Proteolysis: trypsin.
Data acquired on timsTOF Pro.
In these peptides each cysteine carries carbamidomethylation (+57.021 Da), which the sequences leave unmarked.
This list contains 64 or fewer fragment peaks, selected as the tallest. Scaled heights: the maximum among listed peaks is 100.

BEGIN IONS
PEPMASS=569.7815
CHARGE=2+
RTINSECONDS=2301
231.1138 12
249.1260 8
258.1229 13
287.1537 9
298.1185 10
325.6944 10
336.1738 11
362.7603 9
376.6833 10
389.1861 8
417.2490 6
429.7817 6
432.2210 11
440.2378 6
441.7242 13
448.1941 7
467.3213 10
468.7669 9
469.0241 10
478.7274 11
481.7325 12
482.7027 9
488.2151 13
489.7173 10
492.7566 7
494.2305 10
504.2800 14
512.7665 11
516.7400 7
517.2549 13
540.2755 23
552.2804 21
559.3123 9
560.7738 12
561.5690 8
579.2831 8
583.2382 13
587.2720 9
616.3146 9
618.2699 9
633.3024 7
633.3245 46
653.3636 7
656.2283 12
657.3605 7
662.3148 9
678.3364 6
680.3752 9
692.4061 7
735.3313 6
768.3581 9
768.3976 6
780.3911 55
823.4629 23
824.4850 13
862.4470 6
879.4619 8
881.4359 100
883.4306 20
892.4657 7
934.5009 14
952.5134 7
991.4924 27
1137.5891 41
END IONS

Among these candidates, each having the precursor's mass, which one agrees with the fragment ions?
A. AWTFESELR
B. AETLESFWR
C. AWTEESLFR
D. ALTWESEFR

Option: A; peptide: AWTFESELR. Match counts for b and y ions: 6 for A, 0 for B, 4 for C and 0 for D.

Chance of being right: 99%
Interpreted peaks:
417.2490  y3+
504.2800  y4+
633.3245  y5+
780.3911  y6+
881.4359  y7+
258.1229  b2+
432.2210  y7-H2O++
560.7738  precursor-H2O++